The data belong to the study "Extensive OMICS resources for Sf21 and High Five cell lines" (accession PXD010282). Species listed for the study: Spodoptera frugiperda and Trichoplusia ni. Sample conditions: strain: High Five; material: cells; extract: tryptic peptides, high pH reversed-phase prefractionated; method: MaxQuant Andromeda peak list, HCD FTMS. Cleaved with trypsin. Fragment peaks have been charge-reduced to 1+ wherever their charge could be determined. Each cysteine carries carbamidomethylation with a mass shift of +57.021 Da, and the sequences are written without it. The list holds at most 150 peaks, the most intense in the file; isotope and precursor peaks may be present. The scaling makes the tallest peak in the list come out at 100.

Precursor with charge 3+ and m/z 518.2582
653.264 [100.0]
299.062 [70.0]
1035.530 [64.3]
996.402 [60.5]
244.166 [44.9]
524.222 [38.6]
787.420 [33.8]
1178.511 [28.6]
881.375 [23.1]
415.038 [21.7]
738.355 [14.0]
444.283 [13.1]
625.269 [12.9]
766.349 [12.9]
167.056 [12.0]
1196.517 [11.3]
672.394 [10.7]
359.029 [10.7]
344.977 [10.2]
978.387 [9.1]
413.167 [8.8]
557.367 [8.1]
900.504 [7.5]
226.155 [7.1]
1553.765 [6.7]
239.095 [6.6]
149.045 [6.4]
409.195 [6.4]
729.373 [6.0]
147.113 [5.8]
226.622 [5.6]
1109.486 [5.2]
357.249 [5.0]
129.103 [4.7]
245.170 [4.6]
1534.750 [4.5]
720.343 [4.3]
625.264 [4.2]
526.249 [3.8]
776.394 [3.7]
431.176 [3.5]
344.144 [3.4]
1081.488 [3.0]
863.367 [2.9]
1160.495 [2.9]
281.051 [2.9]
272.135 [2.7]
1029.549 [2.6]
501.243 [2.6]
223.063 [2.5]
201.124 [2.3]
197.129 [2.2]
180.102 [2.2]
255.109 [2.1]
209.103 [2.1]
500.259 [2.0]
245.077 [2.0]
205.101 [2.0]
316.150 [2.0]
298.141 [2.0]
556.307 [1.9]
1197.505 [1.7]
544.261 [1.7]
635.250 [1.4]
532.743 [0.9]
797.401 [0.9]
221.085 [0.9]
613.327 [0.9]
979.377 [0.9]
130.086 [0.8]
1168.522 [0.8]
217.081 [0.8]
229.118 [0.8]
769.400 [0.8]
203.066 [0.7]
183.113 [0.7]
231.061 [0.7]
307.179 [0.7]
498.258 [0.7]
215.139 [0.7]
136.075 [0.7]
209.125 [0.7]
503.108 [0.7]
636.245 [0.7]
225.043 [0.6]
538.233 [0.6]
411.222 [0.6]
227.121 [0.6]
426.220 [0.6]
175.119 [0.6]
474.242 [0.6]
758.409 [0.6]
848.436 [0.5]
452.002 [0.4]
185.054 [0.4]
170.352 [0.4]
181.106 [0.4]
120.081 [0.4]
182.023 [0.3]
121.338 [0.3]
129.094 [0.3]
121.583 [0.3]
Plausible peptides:
1) DRHDEIDDISLPK, probability 99%
PTMs: none | Monoisotopic mass: 1551.7529 Da | Intensity explained: 64% | Backbone bonds with an ion: 11 of 12 | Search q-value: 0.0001 | Protein's organism: Trichoplusia ni | Observed mass: 1551.753 Da | Stretches of unproven order: D1-R2
Peak identities:
129.103: y1-H2O
130.086: y1-NH3
147.113: y1
183.113: int(IS-H2O)
201.124: int(IS)
203.066: int(DD-CO)
205.101: b3++
217.081: int(DE-CO)
226.155: y2-H2O
229.118: int(ID)
231.061: int(DD)
244.166: y2
245.077: int(DE)
245.170: y2 isotope
255.109: b2-NH3
272.135: b2
298.141: int(DIS-H2O)
316.150: int(DIS)
344.144: int(IDD)
357.249: y3
409.195: b3
431.176: int(DDIS)
444.283: y4
524.222: b4
538.233: int(RHDE)
557.367: y5
625.269: a5
635.250: b5-H2O
653.264: b5
672.394: y6
738.355: a6
766.349: b6
787.420: y7
863.367: b7-H2O
881.375: b7
900.504: y8
978.387: b8-H2O
979.377: b8-NH3
996.402: b8
1029.549: y9
1081.488: a9
1109.486: b9
1168.522: a10
1178.511: b10-H2O
1196.517: b10